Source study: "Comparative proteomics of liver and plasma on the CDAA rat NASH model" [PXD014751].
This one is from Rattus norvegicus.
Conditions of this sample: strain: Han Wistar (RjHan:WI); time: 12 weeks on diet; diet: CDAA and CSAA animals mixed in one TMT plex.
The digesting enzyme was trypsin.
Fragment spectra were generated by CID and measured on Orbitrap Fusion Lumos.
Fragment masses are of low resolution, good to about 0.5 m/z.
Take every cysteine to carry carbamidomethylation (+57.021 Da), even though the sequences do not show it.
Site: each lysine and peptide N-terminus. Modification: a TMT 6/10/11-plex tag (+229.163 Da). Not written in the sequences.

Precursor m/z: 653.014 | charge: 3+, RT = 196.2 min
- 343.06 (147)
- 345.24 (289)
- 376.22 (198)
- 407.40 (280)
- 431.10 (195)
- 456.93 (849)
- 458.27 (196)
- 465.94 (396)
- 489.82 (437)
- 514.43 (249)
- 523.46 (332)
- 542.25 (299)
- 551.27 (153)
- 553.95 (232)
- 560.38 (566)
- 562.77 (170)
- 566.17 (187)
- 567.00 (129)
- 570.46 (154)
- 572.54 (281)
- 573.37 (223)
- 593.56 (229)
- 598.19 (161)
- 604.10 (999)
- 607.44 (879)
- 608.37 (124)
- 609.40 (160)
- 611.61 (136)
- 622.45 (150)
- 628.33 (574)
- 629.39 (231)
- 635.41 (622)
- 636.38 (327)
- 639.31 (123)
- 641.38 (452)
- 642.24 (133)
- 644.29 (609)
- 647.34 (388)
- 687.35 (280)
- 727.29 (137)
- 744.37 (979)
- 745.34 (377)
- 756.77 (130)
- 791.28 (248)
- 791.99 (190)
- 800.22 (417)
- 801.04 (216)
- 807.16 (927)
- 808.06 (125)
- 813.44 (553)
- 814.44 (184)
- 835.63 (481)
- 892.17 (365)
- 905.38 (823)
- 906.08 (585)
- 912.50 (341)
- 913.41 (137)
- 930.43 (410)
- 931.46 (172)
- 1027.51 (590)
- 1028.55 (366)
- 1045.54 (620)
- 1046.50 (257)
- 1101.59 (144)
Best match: ELGVGQVDWGDNLGLR, high, 99%
Mods: only the fixed ones
Molecular formula: C83[13C]4H138N23[15N]O27
Calculated monoisotopic mass: 1956.0268 Da
Explained intensity: 49%
Bond coverage: 11 of 15
Taxon: Rattus norvegicus
Residues the ladder does not order: L2-V4, G5-Q6, D11-N12
What each peak is:
* 744.37 = y7
* 807.16 = b13 2+
* 607.44 = b9 2+
* 1045.54 = y9
* 1027.51 = b8
* 628.33 = b4
* 813.44 = b6
* 835.63 = b14 2+
* 800.22 = y15 2+
* 930.43 = y8
* 465.94 = y8 2+
* 647.34 = prec-H2O 3+
* 745.34 = y7 13C
* 1028.55 = b8 13C
* 892.17 = b15 2+
* 912.50 = b7
* 523.46 = y9 2+
* 345.24 = y3
* 687.35 = y6
* 1046.50 = y9 13C
* 514.43 = b8 2+ or y9-H2O 2+
* 629.39 = b4 13C
* 458.27 = y4
* 814.44 = b6 13C
* 931.46 = y8 13C
* 913.41 = b7 13C